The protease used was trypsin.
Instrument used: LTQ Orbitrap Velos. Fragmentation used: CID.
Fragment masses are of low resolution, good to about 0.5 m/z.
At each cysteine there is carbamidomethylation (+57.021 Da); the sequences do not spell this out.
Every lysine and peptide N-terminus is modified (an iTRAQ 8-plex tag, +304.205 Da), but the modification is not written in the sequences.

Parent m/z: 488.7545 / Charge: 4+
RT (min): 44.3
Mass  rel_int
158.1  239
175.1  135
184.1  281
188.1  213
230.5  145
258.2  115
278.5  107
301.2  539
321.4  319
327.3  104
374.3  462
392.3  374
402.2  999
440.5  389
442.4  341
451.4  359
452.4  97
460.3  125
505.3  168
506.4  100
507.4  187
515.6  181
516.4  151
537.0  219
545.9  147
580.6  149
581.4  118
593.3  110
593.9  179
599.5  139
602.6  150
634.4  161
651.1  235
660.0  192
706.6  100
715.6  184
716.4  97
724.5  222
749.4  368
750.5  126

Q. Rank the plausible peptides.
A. {"SIEDIEERTDRER": "99%"}

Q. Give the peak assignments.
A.
| m/z | ion |
|---|---|
| 158.1 | y1-NH3 |
| 175.1 | y1 |
| 278.5 | y6+++ |
| 321.4 | y7+++ |
| 392.3 | b1 |
| 402.2 | y9+++ |
| 440.5 | y10+++ |
| 460.3 | y3 |
| 505.3 | b2 |
| 545.9 | y8++ |
| 602.6 | y9++ |
| 634.4 | b3 |
| 660.0 | y10++ |
| 724.5 | y11++ |
| 749.4 | b4 |
| 750.5 | b4 isotope |

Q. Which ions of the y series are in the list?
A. y1, y3, y6, y7, y8, y9, y10 and y11.

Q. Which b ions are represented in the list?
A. b1, b2, b3 and b4.

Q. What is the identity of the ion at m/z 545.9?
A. At m/z 545.9 the ion is y8++, which denotes the last 8 residues (EERTDRER), charge 2+.

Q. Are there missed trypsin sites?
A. missed=2; after R8 and R11.